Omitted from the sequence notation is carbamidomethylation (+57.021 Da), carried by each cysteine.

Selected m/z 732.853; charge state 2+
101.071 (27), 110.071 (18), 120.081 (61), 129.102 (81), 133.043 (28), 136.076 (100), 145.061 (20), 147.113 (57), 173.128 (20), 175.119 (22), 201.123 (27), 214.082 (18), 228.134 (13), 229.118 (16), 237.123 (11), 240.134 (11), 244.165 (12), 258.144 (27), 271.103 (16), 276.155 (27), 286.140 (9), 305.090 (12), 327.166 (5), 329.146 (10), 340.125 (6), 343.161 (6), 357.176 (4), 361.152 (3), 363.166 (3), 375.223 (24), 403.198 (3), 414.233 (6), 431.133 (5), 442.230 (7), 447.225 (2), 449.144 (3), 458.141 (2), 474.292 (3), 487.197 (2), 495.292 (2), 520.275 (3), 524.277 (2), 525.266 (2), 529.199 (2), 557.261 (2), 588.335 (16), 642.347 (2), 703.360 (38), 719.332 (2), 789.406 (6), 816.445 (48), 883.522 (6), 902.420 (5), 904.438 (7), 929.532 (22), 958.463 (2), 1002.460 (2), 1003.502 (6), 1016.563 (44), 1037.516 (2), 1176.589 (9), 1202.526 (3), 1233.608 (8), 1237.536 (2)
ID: GSSGCSLLDNVVEK, probability 0.99
Mods: only the fixed ones; Elemental formula: C59H101N17O24S; Monoisotopic mass: 1463.6926 Da; Share of listed intensity explained: 55%; Bonds covered: 12 of 13; Protein match: SCGB2A2 protein (SCGB2A2, A6QPK0); Taxon: Bos taurus; Neutral mass: 1463.691 Da
Identified fragments:
147.113 → y(1) +K
276.155 → y(2) +E
375.223 → y(3) +V
474.292 → y(4) +V
588.335 → y(5) +N
703.360 → y(6) +D
816.445 → y(7) +L
929.532 → y(8) +L
1016.563 → y(9) +S
1176.589 → y(10) +C
1233.608 → y(11) +G
145.061 → b(2) +GS
449.144 → b(5) +SGC
129.102 → y(1)-H2O
258.144 → y(2)-H2O
214.082 → b(3)-H2O
271.103 → b(4)-H2O
431.133 → b(5)-H2O
305.090 → internal-SGC
329.146 → internal-DNV
343.161 → internal-LDN
361.152 → internal-CSL
442.230 → internal-LDNV
133.043 → imm. C(cam)

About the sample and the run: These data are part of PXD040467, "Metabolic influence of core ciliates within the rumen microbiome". The sample under study is from Bos taurus. Rumen fluid bead-beaten in SDS/DTT lysis buffer, brief SDS-PAGE clean-up, in-gel reduction, alkylation and trypsin digestion, C18 ZipTip; nano-LC-MS/MS on Q Exactive HF, label-free quantification (FragPipe/IonQuant). Sample details: material: rumen fluid; extract: SDS lysate, in-gel tryptic digest. Digestion protease: trypsin. The instrument in this experiment was Q Exactive HF.